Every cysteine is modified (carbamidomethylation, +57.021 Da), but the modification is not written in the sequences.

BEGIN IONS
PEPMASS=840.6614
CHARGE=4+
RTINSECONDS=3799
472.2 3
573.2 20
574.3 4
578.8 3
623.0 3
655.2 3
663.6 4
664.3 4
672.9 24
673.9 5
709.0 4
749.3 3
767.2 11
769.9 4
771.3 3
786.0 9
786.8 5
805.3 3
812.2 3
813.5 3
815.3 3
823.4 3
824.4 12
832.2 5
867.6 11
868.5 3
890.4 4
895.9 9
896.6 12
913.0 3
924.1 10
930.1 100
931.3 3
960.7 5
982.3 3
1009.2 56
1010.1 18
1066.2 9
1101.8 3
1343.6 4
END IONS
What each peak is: 573.2 b5 | 574.3 b5 iso1 | 578.8 y15+++ | 749.3 y6 | 767.2 y21+++ | 824.4 y23+++ | 867.6 y15++ | 890.4 b8 | 895.9 y16++ | 924.1 y26-H2O+++ or y26-NH3+++ | 930.1 y26+++ | 960.7 y17++ | 1009.2 y18++ | 1066.2 y19++ | 1101.8 y20++ | 1343.6 b13
Plausible peptides:
1) TKEDVPGYNGPANPEGPVYSVPVKDNPPHER (prob. 0.90)
Modified residues: none
Molecular formula: C148H223N41O49
Calculated monoisotopic mass: 3358.6218 Da
Precursor mass error: -1.6 ppm
Share of listed intensity explained: 67%
Backbone bonds with an ion: 10 of 30
Order taken from the database: T1-V5, P6-Y8, N9-G10, P17-D25, N26-R31

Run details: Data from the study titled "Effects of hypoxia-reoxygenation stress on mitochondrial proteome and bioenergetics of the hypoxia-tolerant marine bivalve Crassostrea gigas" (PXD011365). Organism(s): Magallana gigas. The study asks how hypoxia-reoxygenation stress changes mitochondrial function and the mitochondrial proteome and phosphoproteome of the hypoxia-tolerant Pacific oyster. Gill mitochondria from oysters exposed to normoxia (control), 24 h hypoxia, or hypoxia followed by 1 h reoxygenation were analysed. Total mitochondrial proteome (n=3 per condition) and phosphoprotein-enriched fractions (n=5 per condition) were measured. Recorded for this sample: material: gill mitochondria; extract: phosphoprotein-enriched mitochondrial proteins. Digested with trypsin. Fragmentation type: CID. Fragment tolerance: 0.5 m/z.